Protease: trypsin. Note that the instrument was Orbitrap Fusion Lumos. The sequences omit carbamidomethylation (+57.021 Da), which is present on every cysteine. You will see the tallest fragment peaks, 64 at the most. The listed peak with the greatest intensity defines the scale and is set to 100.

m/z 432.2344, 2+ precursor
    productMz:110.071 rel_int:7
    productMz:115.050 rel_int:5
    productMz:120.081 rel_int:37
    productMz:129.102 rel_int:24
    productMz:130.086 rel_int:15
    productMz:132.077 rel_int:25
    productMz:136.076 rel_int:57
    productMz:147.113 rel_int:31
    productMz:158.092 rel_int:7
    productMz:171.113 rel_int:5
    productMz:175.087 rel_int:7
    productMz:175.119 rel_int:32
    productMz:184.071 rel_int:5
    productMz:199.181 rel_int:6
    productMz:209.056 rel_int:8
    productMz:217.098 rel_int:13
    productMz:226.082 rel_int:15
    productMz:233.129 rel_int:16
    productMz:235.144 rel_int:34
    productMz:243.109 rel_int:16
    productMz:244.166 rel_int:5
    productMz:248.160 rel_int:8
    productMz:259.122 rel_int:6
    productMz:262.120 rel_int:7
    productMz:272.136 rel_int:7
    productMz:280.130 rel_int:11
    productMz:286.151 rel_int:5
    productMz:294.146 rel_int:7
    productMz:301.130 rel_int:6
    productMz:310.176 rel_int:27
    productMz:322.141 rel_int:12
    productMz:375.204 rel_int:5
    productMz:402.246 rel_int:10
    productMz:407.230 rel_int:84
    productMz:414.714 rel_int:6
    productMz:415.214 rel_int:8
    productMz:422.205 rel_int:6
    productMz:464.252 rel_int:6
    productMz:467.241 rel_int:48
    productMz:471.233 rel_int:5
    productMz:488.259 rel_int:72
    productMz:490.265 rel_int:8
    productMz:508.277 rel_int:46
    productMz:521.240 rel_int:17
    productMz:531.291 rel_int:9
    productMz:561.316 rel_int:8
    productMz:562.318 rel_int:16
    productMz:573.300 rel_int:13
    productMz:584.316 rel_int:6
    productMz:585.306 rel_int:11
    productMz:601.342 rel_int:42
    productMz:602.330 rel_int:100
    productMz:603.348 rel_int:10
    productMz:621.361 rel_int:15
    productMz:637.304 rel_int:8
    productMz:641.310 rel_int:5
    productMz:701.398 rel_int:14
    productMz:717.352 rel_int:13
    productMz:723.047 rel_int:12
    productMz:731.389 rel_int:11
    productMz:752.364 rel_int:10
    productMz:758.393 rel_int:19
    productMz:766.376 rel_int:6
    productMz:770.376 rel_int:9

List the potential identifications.
NQLTPYK
Estimated probability: 0.99

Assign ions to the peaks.
y1-H2O at 129.10, y1-NH3 at 130.09, imm(Y) at 136.08, y1 at 147.11, b2-NH3 at 226.08, b2 at 243.11, y2 at 310.18, y3 at 407.23, y4-H2O at 490.27, y4 at 508.28, y5-H2O at 603.35, y5 at 621.36, b6 at 717.35
Probably mixed in: YVAEINR, charge 2, m/z 432.73; its peaks: y1 at 175.12, y3 at 402.25, y4 at 531.29, y5 at 602.33, y6 at 701.40